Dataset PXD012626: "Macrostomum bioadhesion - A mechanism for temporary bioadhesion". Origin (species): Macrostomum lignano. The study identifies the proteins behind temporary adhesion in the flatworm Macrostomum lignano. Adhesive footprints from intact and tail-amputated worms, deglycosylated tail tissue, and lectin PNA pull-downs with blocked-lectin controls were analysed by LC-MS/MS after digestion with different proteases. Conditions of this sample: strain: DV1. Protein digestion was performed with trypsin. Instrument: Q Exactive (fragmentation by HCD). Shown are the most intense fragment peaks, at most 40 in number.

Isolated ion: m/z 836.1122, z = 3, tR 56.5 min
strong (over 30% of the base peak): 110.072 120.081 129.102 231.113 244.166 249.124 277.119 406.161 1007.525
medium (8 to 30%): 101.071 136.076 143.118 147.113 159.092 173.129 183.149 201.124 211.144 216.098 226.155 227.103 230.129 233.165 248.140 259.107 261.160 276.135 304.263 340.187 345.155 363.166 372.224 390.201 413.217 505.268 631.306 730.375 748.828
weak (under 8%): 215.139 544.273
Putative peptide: QFSINTLSGPVDHLQVLLGDGAPK
Assignment confidence: probable, 90%
Modified residues: none
Formula: C112H180N30O35
Calculated mass: 2505.3227 Da
Precursor error: -3.2 ppm
Bonds covered: 6 of 23
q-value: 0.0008
Organism: Macrostomum lignano
Observed mass: 2505.315 Da
Interpreted peaks: 147.11 (y1) | 244.17 (y2) | 372.22 (y4) | 544.27 (y6) | 276.14 (b2) | 363.17 (b3) | 129.10 (y1-18) | 226.16 (y2-18) | 1007.53 (y20-17(2+)) | 259.11 (b2-17) | 345.16 (b3-18) | 101.07 (a1) | 248.14 (a2) | 173.13 (int SI-28) | 201.12 (int SI) | 215.14 (int TL) | 216.10 (int NT) | 110.07 (imm. H) | 120.08 (imm. F)